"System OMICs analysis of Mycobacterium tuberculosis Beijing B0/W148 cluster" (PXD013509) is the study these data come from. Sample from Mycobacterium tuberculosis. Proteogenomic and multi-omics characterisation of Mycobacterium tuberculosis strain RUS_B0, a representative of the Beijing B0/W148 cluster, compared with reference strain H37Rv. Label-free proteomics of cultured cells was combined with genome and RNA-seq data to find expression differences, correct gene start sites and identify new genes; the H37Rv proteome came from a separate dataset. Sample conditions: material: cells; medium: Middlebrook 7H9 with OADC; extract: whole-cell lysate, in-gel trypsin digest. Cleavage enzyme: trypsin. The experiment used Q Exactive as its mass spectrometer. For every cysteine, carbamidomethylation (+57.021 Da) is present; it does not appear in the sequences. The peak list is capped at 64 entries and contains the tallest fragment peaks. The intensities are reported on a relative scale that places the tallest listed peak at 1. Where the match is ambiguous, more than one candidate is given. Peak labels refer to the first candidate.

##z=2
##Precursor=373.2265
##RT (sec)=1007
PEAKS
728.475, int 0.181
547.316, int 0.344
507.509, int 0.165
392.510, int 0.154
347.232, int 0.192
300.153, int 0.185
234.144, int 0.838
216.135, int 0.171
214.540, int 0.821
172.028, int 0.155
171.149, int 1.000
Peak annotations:
234.14	y2+
347.23	y3+
547.32	y5+
216.14	y2-H2O+
171.15	a2+
300.15	internal-VEA
Ranked matches: {"VVEAISK": "98%"}
Mods: none
Formula: C33H60N8O11
Matched intensity: 65%
Source protein: Peptidyl-prolyl cis-trans isomerase A (ppiA, P9WHW3)
Residues: 155-161
Neutral mass: 744.438 Da
Order taken from the database: E3-A4, S6-K7